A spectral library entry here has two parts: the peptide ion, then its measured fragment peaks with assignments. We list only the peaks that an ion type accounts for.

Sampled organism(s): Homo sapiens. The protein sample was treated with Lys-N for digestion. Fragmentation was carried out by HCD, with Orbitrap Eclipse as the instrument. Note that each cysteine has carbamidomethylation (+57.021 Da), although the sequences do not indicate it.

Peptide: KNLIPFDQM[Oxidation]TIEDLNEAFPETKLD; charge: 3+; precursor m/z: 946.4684
702.3663,100% [y6]
469.3124,89% [b4]
849.4280,37% [y7]
456.2453,33% [int PETK]
120.0805,31% [Imm-F]
452.2853,27% [b4-NH3]
569.3288,27% [int PETKL]
1163.5586,19% [y10]
230.1492,19% [int TK]
441.3161,18% [a4]
1520.7050,18% [y13]
476.2710,18% [y4]
328.1494,16% [int PET]
920.4742,16% [y8]
375.2219,15% [y3]
356.2280,11% [b3]
341.2183,10% [int NLI]
1049.5142,10% [y9]
1204.6014,10% [b10]
227.1030,10% [int PE]
228.1340,9% [int NL]
684.3555,9% [y6-H2O]
244.0930,9% [int DQ]
828.4547,9% [b7]
ID confidence: almost certain, 99%

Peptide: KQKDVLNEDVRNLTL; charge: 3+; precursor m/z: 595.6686
120.0807,100% [b2-H2O 2+]
132.1020,89% [y1]
720.3823,88% [b12 2+]
830.4749,80% [y7]
715.4451,69% [y6]
711.8691,67% [b12-NH3 2+]
776.9259,67% [b13 2+]
827.4498,49% [b14 2+]
233.1506,47% [y2]
1073.5583,46% [y9]
818.4464,41% [b14-H2O 2+]
ID confidence: almost certain, 99%

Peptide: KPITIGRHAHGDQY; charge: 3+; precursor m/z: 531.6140
732.8692,100% [y13 2+]
642.3394,87% [b12 2+]
136.0757,61% [Imm-Y]
706.3814,38% [b13 2+]
724.3573,37% [y13-NH3 2+]
182.0803,27% [y1]
684.3362,24% [y12 2+]
633.8304,22% [b12-NH3 2+]
556.3213,19% [b10 2+]
293.1134,19% [y2-NH3]
292.1292,18% [y2-H2O]
633.3463,17% [b12-H2O 2+]
627.8094,16% [y11 2+]
697.8758,15% [b13-NH3 2+]
312.1926,14% [int PIT]
1153.5547,14% [y10]
1040.4734,13% [y9]
ID confidence: almost certain, 99%